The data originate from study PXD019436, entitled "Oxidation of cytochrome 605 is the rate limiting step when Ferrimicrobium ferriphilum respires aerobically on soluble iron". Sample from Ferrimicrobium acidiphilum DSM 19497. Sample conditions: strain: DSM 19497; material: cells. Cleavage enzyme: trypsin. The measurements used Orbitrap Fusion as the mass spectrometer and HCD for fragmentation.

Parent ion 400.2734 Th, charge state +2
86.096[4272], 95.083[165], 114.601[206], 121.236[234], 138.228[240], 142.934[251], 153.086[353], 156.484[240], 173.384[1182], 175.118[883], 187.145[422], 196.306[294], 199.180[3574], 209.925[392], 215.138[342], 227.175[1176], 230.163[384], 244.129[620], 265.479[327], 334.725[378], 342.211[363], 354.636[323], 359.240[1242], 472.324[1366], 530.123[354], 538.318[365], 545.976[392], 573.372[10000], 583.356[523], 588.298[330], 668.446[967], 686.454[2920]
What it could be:
1) ILTILAR, 0.99
Modifications: none
Molecular formula: C37H70N10O9
Precursor mass error: -0.6 ppm
Share of listed intensity explained: 80%
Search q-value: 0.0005
Protein: DNA mismatch repair protein MutS (mutS, A0A0D8FYD8)
Location: 260-266
Protein's organism: Ferrimicrobium acidiphilum
Order taken from the database: L5-A6
Identified fragments: y5 at 573.372; immonium L/I at 86.096; a2 at 199.180; y6 at 686.454; y4 at 472.324; y3 at 359.240; b2 at 227.175; y6-H2O at 668.446; y1 at 175.118; LT-CO internal at 187.145; y6-H2O^2 at 334.725; y3-NH3 at 342.211; LT internal at 215.138